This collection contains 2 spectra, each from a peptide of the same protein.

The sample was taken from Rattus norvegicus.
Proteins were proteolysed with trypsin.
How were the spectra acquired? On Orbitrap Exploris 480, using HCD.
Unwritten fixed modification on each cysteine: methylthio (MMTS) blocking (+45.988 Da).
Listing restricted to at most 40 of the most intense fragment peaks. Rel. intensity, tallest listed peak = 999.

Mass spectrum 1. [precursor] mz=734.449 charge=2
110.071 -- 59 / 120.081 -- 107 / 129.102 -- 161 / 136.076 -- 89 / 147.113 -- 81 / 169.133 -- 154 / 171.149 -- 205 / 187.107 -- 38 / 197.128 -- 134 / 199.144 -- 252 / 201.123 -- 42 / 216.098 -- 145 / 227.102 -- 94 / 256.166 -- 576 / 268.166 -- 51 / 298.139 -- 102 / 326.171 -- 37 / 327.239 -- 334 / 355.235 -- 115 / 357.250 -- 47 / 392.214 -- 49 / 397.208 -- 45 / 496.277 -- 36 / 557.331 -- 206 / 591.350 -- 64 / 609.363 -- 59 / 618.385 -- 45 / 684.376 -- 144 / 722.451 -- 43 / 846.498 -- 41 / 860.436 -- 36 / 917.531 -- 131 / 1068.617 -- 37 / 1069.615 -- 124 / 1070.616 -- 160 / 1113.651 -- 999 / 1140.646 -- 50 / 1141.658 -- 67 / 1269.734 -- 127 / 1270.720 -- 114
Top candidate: VVGVPVALDLITSGK
Estimated probability: 0.99
Alternative assignments: none
Explained peaks:
  1113.65 y11+
  256.17 b3+
  327.24 a4+
  199.14 b2+
  557.33 y11++
  171.15 a2+
  129.10 y1-H2O+
  169.13 VP-CO internal
  197.13 VP internal
  917.53 y9+
  1269.73 y13+
  355.24 b4+
  147.11 y1+
  609.36 PVALDL internal
  268.17 PVA internal
  392.21 y4+
  618.39 y6+
  846.50 y8+
  187.11 y2-NH3+
  496.28 PVALD internal

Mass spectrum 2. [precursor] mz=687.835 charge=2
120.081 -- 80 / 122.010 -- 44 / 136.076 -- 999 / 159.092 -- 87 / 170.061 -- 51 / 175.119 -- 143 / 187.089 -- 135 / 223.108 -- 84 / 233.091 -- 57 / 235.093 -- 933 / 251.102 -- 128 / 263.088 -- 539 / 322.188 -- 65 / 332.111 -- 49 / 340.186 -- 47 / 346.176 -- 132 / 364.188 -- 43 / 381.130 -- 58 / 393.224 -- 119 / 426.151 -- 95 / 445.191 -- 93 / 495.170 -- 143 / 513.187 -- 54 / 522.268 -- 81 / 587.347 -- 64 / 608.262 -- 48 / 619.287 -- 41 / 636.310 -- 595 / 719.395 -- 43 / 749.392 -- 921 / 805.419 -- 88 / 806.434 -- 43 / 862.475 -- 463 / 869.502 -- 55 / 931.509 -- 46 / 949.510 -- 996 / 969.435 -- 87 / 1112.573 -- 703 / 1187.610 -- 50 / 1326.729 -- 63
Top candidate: CLYSLINEAFR
Estimated probability: 0.99
Alternative assignments: none
Explained peaks:
  136.08 immonium Y
  949.51 y8+
  235.09 a2+
  749.39 y6+
  1112.57 y9+
  636.31 y5+
  263.09 b2+
  862.48 y7+
  175.12 y1+
  495.17 b4-H2O+
  346.18 LYS-H2O internal
  251.10 YS internal
  393.22 y3+
  426.15 b3+
  223.11 YS-CO internal
  522.27 y4+
  120.08 immonium F
  322.19 y2+
  233.09 YS-H2O internal
  513.19 b4+
  608.26 b5-H2O+
  122.01 a1+
  364.19 LYS internal
  619.29 y5-NH3+

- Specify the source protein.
  Peroxisomal bifunctional enzyme (Ehhadh, P07896).

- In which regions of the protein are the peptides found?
  VVGVPVALDLITSGK (141-155), CLYSLINEAFR (622-632).

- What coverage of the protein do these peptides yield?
  They account for 26 of the protein's 722 residues (4%).